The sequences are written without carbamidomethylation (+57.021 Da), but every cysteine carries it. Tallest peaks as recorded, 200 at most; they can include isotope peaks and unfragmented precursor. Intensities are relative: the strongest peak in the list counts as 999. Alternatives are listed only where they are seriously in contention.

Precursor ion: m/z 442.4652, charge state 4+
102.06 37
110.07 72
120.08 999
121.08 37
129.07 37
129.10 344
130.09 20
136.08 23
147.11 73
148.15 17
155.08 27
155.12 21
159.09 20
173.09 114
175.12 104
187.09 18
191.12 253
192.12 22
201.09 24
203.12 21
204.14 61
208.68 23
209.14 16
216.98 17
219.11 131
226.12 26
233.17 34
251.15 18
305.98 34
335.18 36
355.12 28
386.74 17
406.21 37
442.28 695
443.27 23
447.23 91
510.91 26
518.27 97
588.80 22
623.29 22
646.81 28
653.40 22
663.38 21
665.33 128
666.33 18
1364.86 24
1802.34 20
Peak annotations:
- y_1 +K, 147.11
- y_2 +G, 204.14
- y_3 +M, 335.18
- y_4 +A, 406.21
- y_11 2+, 588.80
- b_2 +FA, 219.11
- y_1-H2O, 129.10
- y_1-NH3, 130.09
- a_2, 191.12
- internal AE-CO, 173.09
- internal AE, 201.09
- immonium E, 102.06
- immonium F, 120.08
- immonium F isotope, 121.08
- a_2 isotope, 192.12
Best candidate: FAEQDAKEEANKAMGK
Reliability: high
Other contenders: none close
Mods: none; Species: Homo sapiens; Observed mass: 1765.832 Da; Order not shown by the fragments: F1-A2, E3-D5, A6-K12

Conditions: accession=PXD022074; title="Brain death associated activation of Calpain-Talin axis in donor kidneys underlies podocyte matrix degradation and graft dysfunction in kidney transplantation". Source species: Homo sapiens. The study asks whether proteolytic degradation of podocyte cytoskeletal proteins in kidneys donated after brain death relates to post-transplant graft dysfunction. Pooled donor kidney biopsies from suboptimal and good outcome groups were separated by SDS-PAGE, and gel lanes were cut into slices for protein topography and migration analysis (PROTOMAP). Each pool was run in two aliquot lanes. Peptides were produced with trypsin as the protease. Measured on Q Exactive HF.